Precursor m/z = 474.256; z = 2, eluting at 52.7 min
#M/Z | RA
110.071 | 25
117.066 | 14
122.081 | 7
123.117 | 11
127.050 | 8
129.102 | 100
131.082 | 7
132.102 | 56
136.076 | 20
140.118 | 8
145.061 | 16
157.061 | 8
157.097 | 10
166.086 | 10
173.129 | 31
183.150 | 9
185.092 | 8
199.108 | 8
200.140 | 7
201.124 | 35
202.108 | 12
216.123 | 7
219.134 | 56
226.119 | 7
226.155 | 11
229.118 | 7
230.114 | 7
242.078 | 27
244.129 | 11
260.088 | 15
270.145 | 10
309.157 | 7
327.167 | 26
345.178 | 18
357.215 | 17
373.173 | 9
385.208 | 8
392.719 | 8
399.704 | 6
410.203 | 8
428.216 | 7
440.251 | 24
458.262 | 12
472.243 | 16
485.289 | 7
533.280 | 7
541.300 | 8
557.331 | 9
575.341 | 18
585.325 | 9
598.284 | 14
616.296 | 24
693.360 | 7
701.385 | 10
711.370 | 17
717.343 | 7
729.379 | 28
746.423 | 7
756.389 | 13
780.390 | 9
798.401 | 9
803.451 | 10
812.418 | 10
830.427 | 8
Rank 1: GSDIKDITV
Estimated confidence: weak
Runners-up: GSDIKDLTV, weak
Mass alone cannot separate the I and L versions.
Precursor neutral mass: 946.497 Da
What each peak is for the leading candidate: 117.066 [a_2] | 127.050 [b_2-H2O] | 145.061 [b_2] | 201.124 [y_2-H2O] | 219.134 [y_2] | 242.078 [b_3-H2O] | 260.088 [b_3] | 345.178 [a_4] | 357.215 [internal DIK] | 373.173 [b_4] | 458.262 [internal KDIT] | 472.243 [internal DIKD] | 557.331 [y_5-H2O] | 575.341 [y_5] | 598.284 [b_6-H2O] | 616.296 [b_6] | 701.385 [a_7] | 711.370 [b_7-H2O] | 729.379 [b_7] | 803.451 [y_7] | 812.418 [b_8-H2O] | 830.427 [b_8]

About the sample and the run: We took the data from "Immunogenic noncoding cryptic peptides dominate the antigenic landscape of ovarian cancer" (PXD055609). The sample derives from Homo sapiens. Recorded for this sample: clinical group: metastatic ovarian cancer; extract: HLA class I immunopeptidome. There was no protease digestion in this experiment. Acquisition: HCD on Orbitrap Eclipse.